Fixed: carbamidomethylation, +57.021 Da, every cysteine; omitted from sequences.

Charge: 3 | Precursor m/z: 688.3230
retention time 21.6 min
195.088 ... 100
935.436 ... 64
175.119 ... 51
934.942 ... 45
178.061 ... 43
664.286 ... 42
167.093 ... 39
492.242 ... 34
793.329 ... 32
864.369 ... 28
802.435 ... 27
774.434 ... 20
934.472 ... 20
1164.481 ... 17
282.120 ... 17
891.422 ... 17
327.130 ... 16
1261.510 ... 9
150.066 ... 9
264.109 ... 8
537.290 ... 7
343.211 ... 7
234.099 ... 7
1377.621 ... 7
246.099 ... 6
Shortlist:
1. GHSVRPPAPGGDAAEGDTTDR 99%
Mods: none
Calculated monoisotopic mass: 2061.9464 Da
Precursor mass error: +0.4 ppm
Share of listed intensity explained: 85%
Bond coverage: 10 of 20
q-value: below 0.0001
Protein match: NOT2/NOT3/NOT5 domain-containing protein (BN1205_022630, B6KJY8)
Protein positions: 558-578
Species: Toxoplasma gondii
Observed mass: 2061.947 Da
Residues whose order the peaks leave open: G1-H2, V4-R5, P6-A8, G10-A13, G16-D17, T18-D20
Peaks accounted for: b2 at 195.088, y19++ isotope at 935.436, y1 at 175.119, y19++ at 934.942, y6 at 664.286, a2 at 167.093, y4 at 492.242, y7 at 793.329, y8 at 864.369, b8 at 802.435, a8 at 774.434, y12 at 1164.481, b3 at 282.120, y18++ at 891.422, int PGGD at 327.130, b3-H2O at 264.109, b5 at 537.290, int SVR at 343.211

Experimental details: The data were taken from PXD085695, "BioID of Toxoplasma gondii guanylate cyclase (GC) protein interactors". The sample comes from Toxoplasma gondii RH. Sample conditions: strain: RH; material: tachyzoites (purified from human foreskin fibroblasts); treatment: biotin 160 µM; time: 18 h; medium: D10 medium on human foreskin fibroblasts; extract: streptavidin pull-down of biotinylated proteins, on-bead trypsin digest. The proteins were cleaved with trypsin. The experiment used Q Exactive as its mass spectrometer.